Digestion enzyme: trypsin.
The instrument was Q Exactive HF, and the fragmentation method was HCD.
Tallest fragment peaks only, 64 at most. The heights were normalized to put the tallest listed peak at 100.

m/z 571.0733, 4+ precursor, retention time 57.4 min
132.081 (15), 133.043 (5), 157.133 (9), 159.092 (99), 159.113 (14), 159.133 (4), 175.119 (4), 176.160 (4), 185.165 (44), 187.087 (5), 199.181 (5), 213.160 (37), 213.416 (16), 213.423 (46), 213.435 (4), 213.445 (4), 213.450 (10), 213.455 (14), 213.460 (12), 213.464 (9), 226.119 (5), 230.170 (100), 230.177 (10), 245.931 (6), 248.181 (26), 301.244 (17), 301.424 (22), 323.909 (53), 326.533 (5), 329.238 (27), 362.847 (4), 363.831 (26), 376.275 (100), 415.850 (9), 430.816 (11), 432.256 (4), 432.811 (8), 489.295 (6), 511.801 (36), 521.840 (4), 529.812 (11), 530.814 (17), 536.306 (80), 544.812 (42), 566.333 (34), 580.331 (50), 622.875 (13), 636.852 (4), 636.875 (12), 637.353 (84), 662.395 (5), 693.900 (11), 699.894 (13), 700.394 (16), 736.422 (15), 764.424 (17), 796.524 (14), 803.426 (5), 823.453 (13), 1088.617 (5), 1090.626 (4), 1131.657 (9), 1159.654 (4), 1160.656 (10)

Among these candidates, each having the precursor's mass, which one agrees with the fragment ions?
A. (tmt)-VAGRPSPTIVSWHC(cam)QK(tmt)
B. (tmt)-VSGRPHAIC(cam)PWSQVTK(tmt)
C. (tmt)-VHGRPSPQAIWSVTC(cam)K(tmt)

It's C: (tmt)-VHGRPSPQAIWSVTC(cam)K(tmt).

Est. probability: 99%
Peaks accounted for: C(cam) immonium (133.04), W immonium (159.09), internal-PQ (226.12), cleaved tag (230.17), a1 (301.24), b1 (329.24), y1 (376.28), b6(2+) (432.26), y2 (536.31), b8(2+) (544.81), b9(2+) (580.33), b10(2+) (636.88), y3 (637.35), b4-NH3 (662.40), y4 (736.42), b12-H2O(2+) (764.42), y5 (823.45), b8 (1088.62), a9 (1131.66), b9 (1159.65)